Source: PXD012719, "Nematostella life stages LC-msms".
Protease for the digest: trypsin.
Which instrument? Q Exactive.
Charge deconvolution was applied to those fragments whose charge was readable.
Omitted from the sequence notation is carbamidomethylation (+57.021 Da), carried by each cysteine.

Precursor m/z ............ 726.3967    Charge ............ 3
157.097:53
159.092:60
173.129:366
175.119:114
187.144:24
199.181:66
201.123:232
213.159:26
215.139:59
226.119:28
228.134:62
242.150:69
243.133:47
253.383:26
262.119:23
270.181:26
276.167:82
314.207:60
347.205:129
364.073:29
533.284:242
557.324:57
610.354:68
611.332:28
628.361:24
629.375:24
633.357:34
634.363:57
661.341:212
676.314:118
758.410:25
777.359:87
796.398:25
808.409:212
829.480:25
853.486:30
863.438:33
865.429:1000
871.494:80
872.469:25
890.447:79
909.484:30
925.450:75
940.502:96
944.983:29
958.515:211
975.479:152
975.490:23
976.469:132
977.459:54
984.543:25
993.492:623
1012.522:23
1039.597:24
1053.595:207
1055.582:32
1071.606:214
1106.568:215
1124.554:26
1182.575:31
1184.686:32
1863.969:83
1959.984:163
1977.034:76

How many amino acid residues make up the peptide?
It contains 19 residues.

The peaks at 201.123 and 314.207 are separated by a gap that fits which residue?
A residue mass of 113.084, that of leucine or isoleucine (L/I), matches the observed gap of 113.084.

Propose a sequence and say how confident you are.
SLLNTVKDSIIQGFQWATR
Estimated confidence: near certain, 99%

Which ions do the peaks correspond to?
y7 = 865.43, y8 = 993.49, a2 = 173.13, y4 = 533.28, b2 = 201.12, y9 = 1106.57, b10 = 1071.61, y5 = 661.34, y6 = 808.41, b9 = 958.52, b10-H2O = 1053.60, y8-H2O = 975.48, y8-NH3 = 976.47, y3 = 347.21, y1 = 175.12, b9-H2O = 940.50, y16 = 1863.97, y2 = 276.17, b8 = 871.49, y17 = 1977.03, internal-IQ = 242.15, b6-H2O = 610.35, internal-LN = 228.13, b3 = 314.21, imm W = 159.09, b11 = 1184.69, b8-H2O = 853.49, b6-NH3 = 611.33, b6 = 628.36